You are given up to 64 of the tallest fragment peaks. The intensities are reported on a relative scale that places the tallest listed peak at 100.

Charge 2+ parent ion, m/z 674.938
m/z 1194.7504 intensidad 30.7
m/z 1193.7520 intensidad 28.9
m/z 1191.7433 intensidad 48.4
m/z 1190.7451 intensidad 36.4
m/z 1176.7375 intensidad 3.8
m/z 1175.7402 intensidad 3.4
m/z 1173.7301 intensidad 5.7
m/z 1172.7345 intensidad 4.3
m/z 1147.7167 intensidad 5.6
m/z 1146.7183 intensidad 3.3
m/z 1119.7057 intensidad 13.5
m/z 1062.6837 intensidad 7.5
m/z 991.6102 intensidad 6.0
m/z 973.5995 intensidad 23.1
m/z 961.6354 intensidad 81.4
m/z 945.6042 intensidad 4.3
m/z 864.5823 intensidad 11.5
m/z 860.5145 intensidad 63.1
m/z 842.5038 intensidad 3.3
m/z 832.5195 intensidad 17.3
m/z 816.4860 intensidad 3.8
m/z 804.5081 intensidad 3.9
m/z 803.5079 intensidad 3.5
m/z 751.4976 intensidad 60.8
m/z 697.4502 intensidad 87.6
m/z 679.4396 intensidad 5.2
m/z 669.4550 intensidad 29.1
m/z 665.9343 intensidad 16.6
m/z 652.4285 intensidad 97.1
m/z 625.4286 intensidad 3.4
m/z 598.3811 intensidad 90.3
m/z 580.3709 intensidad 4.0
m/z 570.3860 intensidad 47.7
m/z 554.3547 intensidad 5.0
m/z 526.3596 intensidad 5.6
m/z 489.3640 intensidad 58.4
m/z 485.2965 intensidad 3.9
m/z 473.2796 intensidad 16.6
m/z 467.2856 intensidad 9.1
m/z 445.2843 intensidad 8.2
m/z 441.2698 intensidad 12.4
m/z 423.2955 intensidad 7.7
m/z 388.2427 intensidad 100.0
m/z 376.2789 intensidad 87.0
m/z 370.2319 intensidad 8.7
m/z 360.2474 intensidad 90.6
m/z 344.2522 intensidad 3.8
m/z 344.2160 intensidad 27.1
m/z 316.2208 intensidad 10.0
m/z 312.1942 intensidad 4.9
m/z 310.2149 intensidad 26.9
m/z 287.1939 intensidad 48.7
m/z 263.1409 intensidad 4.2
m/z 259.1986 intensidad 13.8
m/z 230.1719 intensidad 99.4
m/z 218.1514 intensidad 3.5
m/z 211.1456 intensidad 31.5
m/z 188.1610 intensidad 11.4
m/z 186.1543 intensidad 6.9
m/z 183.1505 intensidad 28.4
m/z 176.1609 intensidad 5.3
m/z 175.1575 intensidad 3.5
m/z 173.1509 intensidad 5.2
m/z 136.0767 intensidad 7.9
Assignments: {"y1": 376.2789, "y2": 489.3640, "y3": 652.4285, "y4": 751.4976, "y5": 864.5823, "y6": 961.6354, "y7": 1062.6837, "b1": 287.1939, "b2": 388.2427, "b3": 485.2965, "b4": 598.3811, "b5": 697.4502, "b6": 860.5145, "b7": 973.5995, "b2-H2O": 370.2319, "b3-H2O": 467.2856, "b4-H2O": 580.3709, "b5-H2O": 679.4396, "b6-H2O": 842.5038, "a1": 259.1986, "a2": 360.2474, "a4": 570.3860, "a5": 669.4550, "a6": 832.5195, "a7": 945.6042, "prec-H2O++": 665.9343, "int(PI-CO)": 183.1505, "int(PI)": 211.1456, "int(VY)": 263.1409, "int(PIV)": 310.2149, "int(TPI)": 312.1942, "int(PIVY)": 473.2796, "immonium Y": 136.0767, "tag ion": 230.1719}
Plausible peptides:
- (+229.16)-GTPIVYIK(+229.16)	near certain
PTMs: a TMT 6/10/11-plex tag on the N-terminus and a TMT 6/10/11-plex tag on K8
Formula: C59[13C]8H111N11[15N]2O15
Matched intensity: 80%
Bond coverage: 7 of 7
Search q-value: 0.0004
Order not shown by the fragments: none

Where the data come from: Organism of origin: Desulfitobacterium hafniense DCB-2. Sample details: strain: DCB-2; material: cells; extract: OFF-Gel peptide fraction; fraction: 12. Protease: trypsin. MS instrument: Orbitrap Fusion Lumos | fragmentation: HCD.